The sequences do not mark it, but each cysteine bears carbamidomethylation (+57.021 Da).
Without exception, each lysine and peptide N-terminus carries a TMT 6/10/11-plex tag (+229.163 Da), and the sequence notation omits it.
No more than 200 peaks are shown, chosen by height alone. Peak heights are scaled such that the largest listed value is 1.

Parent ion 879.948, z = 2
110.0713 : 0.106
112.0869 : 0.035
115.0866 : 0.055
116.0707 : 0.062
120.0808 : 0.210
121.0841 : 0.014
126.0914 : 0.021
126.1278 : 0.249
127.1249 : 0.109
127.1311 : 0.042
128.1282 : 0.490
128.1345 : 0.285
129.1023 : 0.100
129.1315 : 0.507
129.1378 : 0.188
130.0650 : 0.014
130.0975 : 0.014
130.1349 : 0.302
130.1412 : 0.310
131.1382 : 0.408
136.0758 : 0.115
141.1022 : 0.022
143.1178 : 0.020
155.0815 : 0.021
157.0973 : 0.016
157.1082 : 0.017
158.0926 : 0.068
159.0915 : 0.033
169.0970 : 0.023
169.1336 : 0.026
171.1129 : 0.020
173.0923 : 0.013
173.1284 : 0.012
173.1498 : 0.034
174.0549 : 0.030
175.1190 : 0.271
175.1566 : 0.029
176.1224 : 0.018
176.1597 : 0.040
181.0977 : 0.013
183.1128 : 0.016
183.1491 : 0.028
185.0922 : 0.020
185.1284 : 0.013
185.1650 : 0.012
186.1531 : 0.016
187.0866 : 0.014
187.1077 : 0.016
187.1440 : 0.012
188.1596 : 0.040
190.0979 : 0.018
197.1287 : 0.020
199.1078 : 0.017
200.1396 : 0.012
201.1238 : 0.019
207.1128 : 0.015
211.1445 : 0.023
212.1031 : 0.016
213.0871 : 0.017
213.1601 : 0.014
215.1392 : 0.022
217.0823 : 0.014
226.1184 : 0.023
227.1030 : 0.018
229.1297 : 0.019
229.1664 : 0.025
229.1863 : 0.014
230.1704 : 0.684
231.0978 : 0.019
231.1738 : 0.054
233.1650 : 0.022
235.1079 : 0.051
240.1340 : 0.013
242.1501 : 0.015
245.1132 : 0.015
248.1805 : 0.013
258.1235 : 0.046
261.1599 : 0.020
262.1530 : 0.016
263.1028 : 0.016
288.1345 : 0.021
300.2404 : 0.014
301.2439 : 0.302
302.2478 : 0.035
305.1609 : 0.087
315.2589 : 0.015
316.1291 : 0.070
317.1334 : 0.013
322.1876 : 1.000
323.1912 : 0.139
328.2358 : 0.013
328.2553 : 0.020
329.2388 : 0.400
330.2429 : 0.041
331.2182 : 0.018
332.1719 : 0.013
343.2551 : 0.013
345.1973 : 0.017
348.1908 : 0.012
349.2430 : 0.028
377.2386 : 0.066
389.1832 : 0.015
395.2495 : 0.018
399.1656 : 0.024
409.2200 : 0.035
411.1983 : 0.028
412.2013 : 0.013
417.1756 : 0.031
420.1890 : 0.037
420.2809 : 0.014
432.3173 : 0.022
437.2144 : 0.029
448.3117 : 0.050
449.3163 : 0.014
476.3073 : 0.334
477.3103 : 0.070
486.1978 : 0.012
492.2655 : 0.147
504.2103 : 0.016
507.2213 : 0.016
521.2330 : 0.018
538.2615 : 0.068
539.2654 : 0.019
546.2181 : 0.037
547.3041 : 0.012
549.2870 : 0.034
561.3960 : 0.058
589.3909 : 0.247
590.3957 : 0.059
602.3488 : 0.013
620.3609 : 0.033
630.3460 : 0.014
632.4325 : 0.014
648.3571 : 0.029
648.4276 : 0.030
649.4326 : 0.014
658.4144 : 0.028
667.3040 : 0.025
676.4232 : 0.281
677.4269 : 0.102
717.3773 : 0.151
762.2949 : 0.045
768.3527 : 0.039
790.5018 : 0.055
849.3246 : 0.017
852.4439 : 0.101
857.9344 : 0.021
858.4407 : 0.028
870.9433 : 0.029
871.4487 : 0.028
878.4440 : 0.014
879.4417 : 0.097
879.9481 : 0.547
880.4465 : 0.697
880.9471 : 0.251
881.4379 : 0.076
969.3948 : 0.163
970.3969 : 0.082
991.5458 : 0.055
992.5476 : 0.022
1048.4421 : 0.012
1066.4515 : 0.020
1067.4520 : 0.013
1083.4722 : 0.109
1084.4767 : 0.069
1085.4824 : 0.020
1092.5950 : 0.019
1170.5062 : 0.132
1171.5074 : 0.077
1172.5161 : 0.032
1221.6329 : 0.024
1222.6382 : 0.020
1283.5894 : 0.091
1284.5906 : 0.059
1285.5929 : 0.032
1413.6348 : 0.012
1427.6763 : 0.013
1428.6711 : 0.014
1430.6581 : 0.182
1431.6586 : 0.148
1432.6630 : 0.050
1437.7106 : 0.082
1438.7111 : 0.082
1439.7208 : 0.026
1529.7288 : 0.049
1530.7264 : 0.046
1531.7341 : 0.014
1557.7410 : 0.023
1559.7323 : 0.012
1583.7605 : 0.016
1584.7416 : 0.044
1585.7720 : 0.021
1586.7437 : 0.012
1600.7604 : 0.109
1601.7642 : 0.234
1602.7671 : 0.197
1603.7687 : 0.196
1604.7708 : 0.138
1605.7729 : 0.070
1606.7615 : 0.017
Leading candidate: VFLSPW[Dioxidation]TETDFR
Probability correct: 0.90
Lower-ranked matches: none close
Formula: C79[13C]4H120N17[15N]O24
Backbone bonds with an ion: 10 of 11
Protein's organism: Synechococcus elongatus
Order taken from the database: P5-W6
Fragment matches: 175.1190 is y1; 322.1876 is y2; 437.2144 is y3; 538.2615 is y4; 667.3040 is y5; 768.3527 is y6; 1083.4722 is y8; 1170.5062 is y9; 1283.5894 is y10; 1430.6581 is y11; 329.2388 is b1; 476.3073 is b2; 589.3909 is b3; 676.4232 is b4; 991.5458 is b6; 1092.5950 is b7; 1221.6329 is b8; 1437.7106 is b10; 157.1082 is y1-H2O; 158.0926 is y1-NH3; 305.1609 is y2-NH3; 420.1890 is y3-NH3; 521.2330 is y4-NH3; 969.3948 is y7-NH3; 1066.4515 is y8-NH3; 1413.6348 is y11-NH3; 658.4144 is b4-H2O; 301.2439 is a1; 448.3117 is a2; 561.3960 is a3; 648.4276 is a4; 870.9433 is precursor-H2O++; 879.9481 is precursor++; 157.0973 is internal SP-CO; 173.1284 is internal LS-CO; 183.1128 is internal LS-H2O; 185.0922 is internal SP; 201.1238 is internal LS; 213.0871 is internal TE-H2O; 217.0823 is internal TD; 231.0978 is internal TE; 233.1650 is internal FL-CO; 235.1079 is internal DF-CO; 261.1599 is internal FL; 263.1028 is internal DF; 288.1345 is internal PW[Dioxidation]-CO; 316.1291 is internal PW[Dioxidation]; 348.1908 is internal FLS; 399.1656 is internal PW[Dioxidation]T-H2O; 417.1756 is internal PW[Dioxidation]T; 504.2103 is internal SPW[Dioxidation]T; 546.2181 is internal PW[Dioxidation]TE; 762.2949 is internal PW[Dioxidation]TETD; 112.0869 is imm R-NH3; 120.0808 is imm F; 159.0915 is imm W; 230.1704 is whole tag; 126.1278 is tag reporter; 127.1249 is tag reporter; 127.1311 is tag reporter; 128.1282 is tag reporter; 128.1345 is tag reporter; 129.1315 is tag reporter; 129.1378 is tag reporter; 130.1349 is tag reporter; 130.1412 is tag reporter; 131.1382 is tag reporter; 121.0841 is imm F M+1; 176.1224 is y1 M+1; 231.1738 is whole tag M+1; 302.2478 is a1 M+1; 317.1334 is internal PW[Dioxidation] M+1; 323.1912 is y2 M+1; 330.2429 is b1 M+1; 449.3163 is a2 M+1; 477.3103 is b2 M+1; 539.2654 is y4 M+1; 590.3957 is b3 M+1; 649.4326 is a4 M+1; 677.4269 is b4 M+1; 871.4487 is precursor-H2O++ M+1; 880.4465 is precursor++ M+1; 880.9471 is precursor++ M+2; 881.4379 is precursor++ M+3; 970.3969 is y7-NH3 M+1; 992.5476 is b6 M+1; 1067.4520 is y8-NH3 M+1; 1084.4767 is y8 M+1; 1085.4824 is y8 M+2; 1171.5074 is y9 M+1; 1172.5161 is y9 M+2; 1222.6382 is b8 M+1; 1284.5906 is y10 M+1; 1285.5929 is y10 M+2; 1431.6586 is y11 M+1; 1432.6630 is y11 M+2; 1438.7111 is b10 M+1; 1439.7208 is b10 M+2

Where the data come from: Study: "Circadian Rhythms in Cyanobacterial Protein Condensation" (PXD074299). Taxonomy: Synechococcus elongatus PCC 7942 = FACHB-805. Digest: trypsin. Note that the data were acquired on Orbitrap Fusion Lumos with HCD fragmentation.